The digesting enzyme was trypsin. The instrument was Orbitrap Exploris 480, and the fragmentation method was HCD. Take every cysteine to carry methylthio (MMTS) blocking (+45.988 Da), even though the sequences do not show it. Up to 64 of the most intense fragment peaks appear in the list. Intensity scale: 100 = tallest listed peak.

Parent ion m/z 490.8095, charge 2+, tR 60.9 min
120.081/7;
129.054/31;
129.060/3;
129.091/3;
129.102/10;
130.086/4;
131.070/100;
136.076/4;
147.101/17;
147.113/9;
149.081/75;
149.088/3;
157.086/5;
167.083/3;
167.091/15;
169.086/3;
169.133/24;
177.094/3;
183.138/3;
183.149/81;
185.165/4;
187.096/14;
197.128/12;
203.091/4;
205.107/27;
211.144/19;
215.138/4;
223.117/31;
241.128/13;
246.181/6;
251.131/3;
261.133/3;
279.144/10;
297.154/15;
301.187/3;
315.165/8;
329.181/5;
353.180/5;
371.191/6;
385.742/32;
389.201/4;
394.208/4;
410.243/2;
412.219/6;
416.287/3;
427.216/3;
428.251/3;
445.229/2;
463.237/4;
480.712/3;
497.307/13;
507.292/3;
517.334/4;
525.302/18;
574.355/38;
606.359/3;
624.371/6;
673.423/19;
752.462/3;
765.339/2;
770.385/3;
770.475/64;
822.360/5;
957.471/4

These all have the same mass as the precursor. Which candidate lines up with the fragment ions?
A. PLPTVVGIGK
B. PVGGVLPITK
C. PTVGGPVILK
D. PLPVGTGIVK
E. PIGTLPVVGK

It is D, PLPVGTGIVK. A count of matched b and y ions gives 5 for A, 3 for B, 2 for C, 9 for D and 4 for E.

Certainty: firm
Fragment ions: 183.149 -> a2; 770.475 -> y8; 574.355 -> y6; 385.742 -> y8 2+; 211.144 -> b2; 673.423 -> y7; 525.302 -> internal-PVGTGI; 129.102 -> y1-H2O; 147.113 -> y1; 315.165 -> internal-VGTG; 246.181 -> y2; 412.219 -> internal-PVGTG; 329.181 -> internal-GTGI; 130.086 -> y1-NH3; 517.334 -> y5; 416.287 -> y4; 752.462 -> y8-H2O